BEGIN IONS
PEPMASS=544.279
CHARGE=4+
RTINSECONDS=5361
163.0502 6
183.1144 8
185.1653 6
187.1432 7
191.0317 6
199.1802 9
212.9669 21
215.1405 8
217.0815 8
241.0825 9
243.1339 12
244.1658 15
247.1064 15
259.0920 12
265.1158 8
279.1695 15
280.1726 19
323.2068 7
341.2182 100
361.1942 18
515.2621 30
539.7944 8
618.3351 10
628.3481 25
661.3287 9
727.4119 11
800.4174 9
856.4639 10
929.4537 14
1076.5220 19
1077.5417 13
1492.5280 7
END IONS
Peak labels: 341.22 -> y3, 515.26 -> y4, 628.35 -> y5, 1076.52 -> b9, 244.17 -> y2, 929.45 -> b8, 243.13 -> IE internal, 259.09 -> EE internal, 727.41 -> y6, 856.46 -> y7, 800.42 -> b7, 241.08 -> EE-H2O internal, 217.08 -> b2, 215.14 -> IE-CO internal, 323.21 -> y3-H2O
Matches:
  TDVNKIEEFLEEVLC[+71.0371]PPK (probable)
Calculated mass: 2173.0977 Da; Explained intensity: 61%; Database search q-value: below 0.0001; Source protein: Chloride intracellular channel protein 4 (CLIC4, Q9XSA7); Location: 86-103

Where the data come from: Sample species: Bos taurus. Proteins were subjected to digestion with trypsin. The instrument in this experiment was Q Exactive HF.